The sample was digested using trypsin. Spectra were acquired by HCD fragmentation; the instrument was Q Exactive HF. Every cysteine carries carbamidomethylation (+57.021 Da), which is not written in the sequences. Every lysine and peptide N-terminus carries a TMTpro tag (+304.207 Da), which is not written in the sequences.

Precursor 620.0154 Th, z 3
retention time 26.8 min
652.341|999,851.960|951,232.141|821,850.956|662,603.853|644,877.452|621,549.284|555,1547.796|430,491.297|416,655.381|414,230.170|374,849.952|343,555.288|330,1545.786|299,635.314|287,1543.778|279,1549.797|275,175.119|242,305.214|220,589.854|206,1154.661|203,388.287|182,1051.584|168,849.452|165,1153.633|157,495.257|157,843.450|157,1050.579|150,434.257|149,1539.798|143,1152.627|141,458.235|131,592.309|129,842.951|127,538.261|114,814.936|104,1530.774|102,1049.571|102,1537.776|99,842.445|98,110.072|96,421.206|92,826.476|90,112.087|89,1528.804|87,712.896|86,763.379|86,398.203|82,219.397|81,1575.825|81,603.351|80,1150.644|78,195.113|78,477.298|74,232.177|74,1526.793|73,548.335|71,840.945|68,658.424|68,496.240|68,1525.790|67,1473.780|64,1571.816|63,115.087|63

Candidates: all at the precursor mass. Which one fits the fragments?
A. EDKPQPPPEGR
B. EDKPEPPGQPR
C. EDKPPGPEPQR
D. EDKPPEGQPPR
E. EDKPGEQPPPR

A (EDKPQPPPEGR). Per candidate, the matched b and y ions number 12 for A, 7 for B, 7 for C, 7 for D and 7 for E.

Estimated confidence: 0.99
Interpreted peaks: immonium R-NH3 at 112.087; y1 at 175.119; internal PP at 195.113; y2 at 232.141; cleaved tag at 305.214; internal PPPE at 421.206; b1 at 434.257; y4 at 458.235; b3 2+ at 491.297; y5-NH3 at 538.261; internal DK at 548.335; b2 at 549.284; y5 at 555.288; b5 2+ at 603.853; y6-NH3 at 635.314; y6 at 652.341; y9 2+ at 655.381; internal KPQ at 658.424; y10 2+ at 712.896; y7-NH3 at 763.379; y8 at 877.452